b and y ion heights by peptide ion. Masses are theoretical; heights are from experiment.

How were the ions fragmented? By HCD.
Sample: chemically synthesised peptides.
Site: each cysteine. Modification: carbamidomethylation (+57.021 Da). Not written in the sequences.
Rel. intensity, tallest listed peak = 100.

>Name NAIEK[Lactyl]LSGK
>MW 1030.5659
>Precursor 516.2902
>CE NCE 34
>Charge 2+
147.113 / 11% = y1
186.087 / 55% = b2
204.134 / 14% = y2
291.166 / 43% = y3
299.171 / 28% = b3
367.208 / 1% = y6²⁺
404.250 / 32% = y4
423.750 / 5% = y7²⁺
428.214 / 2% = b4
604.366 / 38% = y5
628.330 / 6% = b5
733.409 / 100% = y6
846.493 / 73% = y7
917.530 / 10% = y8

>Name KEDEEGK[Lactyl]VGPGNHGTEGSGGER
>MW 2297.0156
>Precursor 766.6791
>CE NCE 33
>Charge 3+
175.119 / 29% = y1
258.145 / 25% = b2
304.162 / 7% = y2
373.172 / 16% = b3
418.204 / 7% = y4
493.718 / 34% = y10²⁺
502.214 / 9% = b4
505.237 / 8% = y5
562.258 / 24% = y6
627.777 / 41% = y13²⁺
631.257 / 20% = b5
656.287 / 90% = y14²⁺
691.301 / 16% = y7
705.821 / 38% = y15²⁺
725.334 / 14% = b13²⁺
792.348 / 26% = y8
805.880 / 11% = y16²⁺
834.390 / 27% = y17²⁺
849.370 / 100% = y9
888.395 / 27% = b7
898.912 / 14% = y18²⁺
963.433 / 13% = y19²⁺
969.427 / 11% = b19²⁺
986.429 / 27% = y10
987.463 / 36% = b8
1020.946 / 26% = y20²⁺
1044.484 / 9% = b9
1085.468 / 33% = y21²⁺
1157.493 / 10% = y12
1254.546 / 25% = y13
1311.567 / 37% = y14
1410.636 / 14% = y15

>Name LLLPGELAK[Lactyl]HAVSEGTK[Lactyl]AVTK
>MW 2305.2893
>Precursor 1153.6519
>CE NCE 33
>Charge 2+
147.113 / 8% = y1
227.175 / 73% = b2
248.160 / 35% = y2
340.259 / 8% = b3
347.229 / 20% = y3
418.266 / 22% = y4
618.382 / 8% = y5
623.376 / 8% = b6
650.349 / 5% = y12²⁺
719.430 / 3% = y6
736.460 / 3% = b7
750.407 / 4% = y13²⁺
776.451 / 17% = y7
785.925 / 2% = y14²⁺
807.497 / 6% = b8
842.467 / 6% = y15²⁺
905.494 / 8% = y8
906.989 / 3% = y16²⁺
935.499 / 3% = y17²⁺
984.026 / 100% = y18²⁺
992.526 / 38% = y9
1007.614 / 6% = b9
1040.568 / 21% = y19²⁺
1091.594 / 23% = y10
1097.110 / 2% = y20²⁺
1144.672 / 12% = b10
1162.631 / 37% = y11
1215.710 / 10% = b11
1299.690 / 47% = y12
1314.778 / 12% = b12
1499.806 / 19% = y13
1530.853 / 4% = b14
1570.844 / 15% = y14
1683.928 / 7% = y15
1688.922 / 4% = b16
1812.970 / 2% = y16
1869.992 / 4% = y17
1889.038 / 2% = b17
1960.075 / 3% = b18
1967.044 / 17% = y18

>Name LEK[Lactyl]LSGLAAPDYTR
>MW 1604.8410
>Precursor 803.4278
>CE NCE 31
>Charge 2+
175.119 / 57% = y1
243.134 / 15% = b2
439.230 / 23% = y3
443.250 / 98% = b3
478.277 / 12% = b9²⁺
554.257 / 12% = y4
556.334 / 1% = b4
582.306 / 31% = y11²⁺
643.366 / 7% = b5
651.310 / 41% = y5
682.364 / 6% = y12²⁺
700.388 / 5% = b6
716.372 / 15% = b13²⁺
722.347 / 45% = y6
793.384 / 43% = y7
813.472 / 1% = b7
884.509 / 2% = b8
906.468 / 6% = y8
963.489 / 33% = y9
1050.521 / 100% = y10
1052.599 / 2% = b10
1163.605 / 45% = y11

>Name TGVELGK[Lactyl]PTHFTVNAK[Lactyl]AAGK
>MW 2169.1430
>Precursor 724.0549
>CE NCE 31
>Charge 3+
147.113 / 13% = y1
159.076 / 85% = b2
204.134 / 52% = y2
258.145 / 76% = b3
275.171 / 50% = y3
309.184 / 1% = y6²⁺
346.208 / 34% = y4
387.187 / 58% = b4
478.258 / 3% = b9²⁺
500.271 / 30% = b5
546.325 / 16% = y5
557.293 / 9% = b6
608.328 / 43% = y11²⁺
617.362 / 8% = y6
658.852 / 2% = y12²⁺
707.378 / 87% = y13²⁺
731.405 / 44% = y7
757.409 / 1% = b7
807.436 / 41% = y14²⁺
830.473 / 12% = y8
835.947 / 100% = y15²⁺
892.489 / 67% = y16²⁺
931.521 / 40% = y9
948.497 / 28% = b17²⁺
955.509 / 3% = b9
957.010 / 66% = y17²⁺
1006.544 / 11% = y18²⁺
1035.055 / 14% = y19²⁺
1078.589 / 25% = y10
1092.568 / 6% = b10
1215.648 / 2% = y11
1239.637 / 1% = b11
1413.749 / 49% = y13